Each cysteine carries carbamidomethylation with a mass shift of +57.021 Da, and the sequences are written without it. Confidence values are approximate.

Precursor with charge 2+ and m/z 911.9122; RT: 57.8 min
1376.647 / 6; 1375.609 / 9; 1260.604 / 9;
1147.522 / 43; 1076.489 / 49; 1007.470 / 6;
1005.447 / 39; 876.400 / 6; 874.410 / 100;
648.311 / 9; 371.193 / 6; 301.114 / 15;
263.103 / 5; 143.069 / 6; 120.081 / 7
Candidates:
1) FDGQDLAAMPEAELCR: confident
Modifications: only the fixed ones; Error: +4.0 ppm; Explained intensity: 90%; Measured neutral mass: 1821.810 Da
Explained peaks:
874.410,y(7)+
1076.489,y(9)+
1147.522,y(10)+
1005.447,y(8)+
301.114,internal DGQ
1260.604,y(11)+
648.311,y(5)+
120.081,Imm-F
371.193,internal DLAA
263.103,b(2)+

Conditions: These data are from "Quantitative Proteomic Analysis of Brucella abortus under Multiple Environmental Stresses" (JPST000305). The origin of the sample is Brucella abortus. Experimental condition: strain: 104-M; material: cells. Digestion: trypsin. The instrument used was Q Exactive.